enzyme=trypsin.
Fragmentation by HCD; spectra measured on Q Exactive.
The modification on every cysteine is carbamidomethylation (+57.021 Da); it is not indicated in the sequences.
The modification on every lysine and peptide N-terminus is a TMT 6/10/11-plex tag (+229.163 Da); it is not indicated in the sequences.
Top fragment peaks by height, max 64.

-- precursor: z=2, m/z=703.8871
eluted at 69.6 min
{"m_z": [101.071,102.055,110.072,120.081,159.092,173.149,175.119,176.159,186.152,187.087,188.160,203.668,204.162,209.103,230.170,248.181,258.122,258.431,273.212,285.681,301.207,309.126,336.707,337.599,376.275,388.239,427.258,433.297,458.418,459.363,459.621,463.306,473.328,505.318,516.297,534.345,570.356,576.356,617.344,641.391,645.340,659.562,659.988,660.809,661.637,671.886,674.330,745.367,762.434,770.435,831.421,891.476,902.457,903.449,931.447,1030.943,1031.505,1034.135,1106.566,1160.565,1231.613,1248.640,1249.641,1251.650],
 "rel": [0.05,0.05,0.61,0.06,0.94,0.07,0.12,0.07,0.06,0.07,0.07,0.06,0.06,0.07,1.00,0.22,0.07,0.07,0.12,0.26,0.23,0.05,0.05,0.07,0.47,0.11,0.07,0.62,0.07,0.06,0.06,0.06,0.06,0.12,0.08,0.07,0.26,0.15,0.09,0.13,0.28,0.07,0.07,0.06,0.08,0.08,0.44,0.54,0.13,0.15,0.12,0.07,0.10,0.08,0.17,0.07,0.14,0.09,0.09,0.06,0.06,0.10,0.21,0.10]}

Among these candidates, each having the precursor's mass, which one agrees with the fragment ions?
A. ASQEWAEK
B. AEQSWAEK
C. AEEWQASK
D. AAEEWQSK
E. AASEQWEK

Answer: A
b and y ions matched in the spectrum: 13 for A, 10 for B, 7 for C, 5 for D and 6 for E.

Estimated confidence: high, 99%
Peak assignments:
- y1, 376.28
- y2, 505.32
- y3, 576.36
- y4, 762.43
- y5, 891.48
- y7, 1106.57
- b1, 301.21
- b2, 388.24
- b3, 516.30
- b4, 645.34
- b5, 831.42
- b6, 902.46
- b7, 1031.51
- a1, 273.21
- a4, 617.34
- imm(Q), 101.07
- imm(E), 102.06
- imm(W), 159.09
- whole tag, 230.17